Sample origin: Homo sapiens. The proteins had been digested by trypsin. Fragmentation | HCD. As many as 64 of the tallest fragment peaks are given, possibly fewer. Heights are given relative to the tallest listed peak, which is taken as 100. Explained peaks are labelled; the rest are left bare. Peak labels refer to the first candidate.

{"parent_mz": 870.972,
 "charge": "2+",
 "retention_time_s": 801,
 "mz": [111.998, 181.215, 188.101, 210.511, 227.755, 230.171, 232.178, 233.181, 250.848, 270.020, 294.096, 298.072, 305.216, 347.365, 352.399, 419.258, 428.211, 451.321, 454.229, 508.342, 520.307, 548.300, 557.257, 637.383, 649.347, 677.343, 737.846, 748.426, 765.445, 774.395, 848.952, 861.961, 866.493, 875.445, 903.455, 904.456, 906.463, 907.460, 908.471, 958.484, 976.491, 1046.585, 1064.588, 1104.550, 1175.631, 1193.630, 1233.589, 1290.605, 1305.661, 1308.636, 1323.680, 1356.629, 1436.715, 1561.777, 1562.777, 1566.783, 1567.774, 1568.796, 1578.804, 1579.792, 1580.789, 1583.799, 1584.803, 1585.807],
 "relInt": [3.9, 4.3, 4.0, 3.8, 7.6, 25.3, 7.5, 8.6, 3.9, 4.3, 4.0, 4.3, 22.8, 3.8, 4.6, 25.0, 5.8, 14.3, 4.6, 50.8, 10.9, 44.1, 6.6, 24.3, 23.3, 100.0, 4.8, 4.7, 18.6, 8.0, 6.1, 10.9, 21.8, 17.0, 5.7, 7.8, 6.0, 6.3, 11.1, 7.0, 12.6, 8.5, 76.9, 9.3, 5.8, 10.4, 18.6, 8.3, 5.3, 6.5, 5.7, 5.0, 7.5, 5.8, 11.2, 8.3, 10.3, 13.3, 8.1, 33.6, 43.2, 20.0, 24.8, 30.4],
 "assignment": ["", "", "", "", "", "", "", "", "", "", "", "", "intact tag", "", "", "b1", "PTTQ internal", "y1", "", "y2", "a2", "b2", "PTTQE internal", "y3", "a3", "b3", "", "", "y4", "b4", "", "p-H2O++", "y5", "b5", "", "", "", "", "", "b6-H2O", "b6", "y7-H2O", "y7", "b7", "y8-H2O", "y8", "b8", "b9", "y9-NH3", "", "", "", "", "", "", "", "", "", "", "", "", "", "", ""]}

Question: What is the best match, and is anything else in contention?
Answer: (+304.21)-NEEPTTQEGK(+304.21), probability 90%

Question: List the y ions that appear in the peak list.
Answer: y1, y2, y3, y4, y5, y7 and y8.